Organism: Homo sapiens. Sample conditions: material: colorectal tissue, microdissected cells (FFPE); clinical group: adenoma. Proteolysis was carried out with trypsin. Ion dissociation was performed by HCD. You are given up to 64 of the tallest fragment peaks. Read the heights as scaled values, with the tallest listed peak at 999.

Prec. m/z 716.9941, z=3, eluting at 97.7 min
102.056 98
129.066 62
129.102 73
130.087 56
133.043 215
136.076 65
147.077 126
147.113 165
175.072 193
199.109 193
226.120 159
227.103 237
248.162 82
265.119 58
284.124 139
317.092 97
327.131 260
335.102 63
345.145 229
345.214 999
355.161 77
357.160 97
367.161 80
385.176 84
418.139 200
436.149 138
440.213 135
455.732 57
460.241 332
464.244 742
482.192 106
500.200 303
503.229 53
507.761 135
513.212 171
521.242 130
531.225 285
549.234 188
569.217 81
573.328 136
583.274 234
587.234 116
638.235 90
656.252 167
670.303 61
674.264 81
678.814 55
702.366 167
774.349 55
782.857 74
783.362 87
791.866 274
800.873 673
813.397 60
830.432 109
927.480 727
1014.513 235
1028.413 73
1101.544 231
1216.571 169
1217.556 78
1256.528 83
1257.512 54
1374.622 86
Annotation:
y1	147.113
y2	248.162
y3	345.214
y4	460.241
y5	573.328
y6	702.366
y7	830.432
y8	927.480
y8^2	464.244
y9	1014.513
y9^2	507.761
y10	1101.544
y11	1216.571
y15^2	800.873
b2	175.072
b3	335.102
b4	436.149
b5	549.234
y1-H2O	129.102
y1-NH3	130.087
y7-NH3	813.397
y8-NH3^2	455.732
y13-H2O^2	678.814
y15-H2O^2	791.866
b3-H2O	317.092
b4-H2O	418.139
b5-H2O	531.225
a2	147.077
a5	521.242
int(PT)	199.109
int(PQ)	226.120
int(PE)	227.103
int(PEG)	284.124
int(PQE)	355.161
int(PEGTN[+0.9840])	500.200
int(PQEID)	583.274
int(PEGTN[+0.9840]S)	587.234
imm. E	102.056
imm. C(cam)	133.043
Best match: SSC[+57.0215]TLPEGTN[+0.9840]SSPQEIDPTK, 0.99
PTMs: carbamidomethylation on C3 and deamidation on N10; Mass error: +3.5 ppm; Share of listed intensity explained: 78%; From protein: Transmembrane 9 superfamily member 4 (TM9SF4, Q92544); Location: 225-244; Taxon: Homo sapiens; Order taken from the database: P6-T9